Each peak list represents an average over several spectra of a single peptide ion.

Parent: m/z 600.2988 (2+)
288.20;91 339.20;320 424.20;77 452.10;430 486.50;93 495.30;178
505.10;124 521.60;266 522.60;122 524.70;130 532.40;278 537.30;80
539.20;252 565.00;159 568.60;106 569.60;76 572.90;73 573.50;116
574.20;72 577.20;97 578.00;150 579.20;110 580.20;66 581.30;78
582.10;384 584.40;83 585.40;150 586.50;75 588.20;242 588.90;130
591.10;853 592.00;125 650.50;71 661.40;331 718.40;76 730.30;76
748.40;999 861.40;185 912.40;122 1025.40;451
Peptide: Q(-17.03)VQLSEDEIR
How sure: firm, 99%
Modifications: cyclisation to pyroglutamate on Q1 | Elemental formula: C50H82N14O20 | Theoretical neutral mass: 1198.5830 Da
Peak assignments: 288.20 (y2), 532.40 (y4), 661.40 (y5), 748.40 (y6), 861.40 (y7), 495.30 (y8++), 339.20 (b3), 452.10 (b4), 539.20 (b5), 912.40 (b8), 1025.40 (b9), 730.30 (y6-H2O), 650.50 (b6-H2O), 424.20 (a4), 591.10 (parent-H2O++)

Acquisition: The sample material stems from Schizosaccharomyces pombe. Ions fragmented via CID. Fragment masses are of low resolution, good to about 0.5 m/z.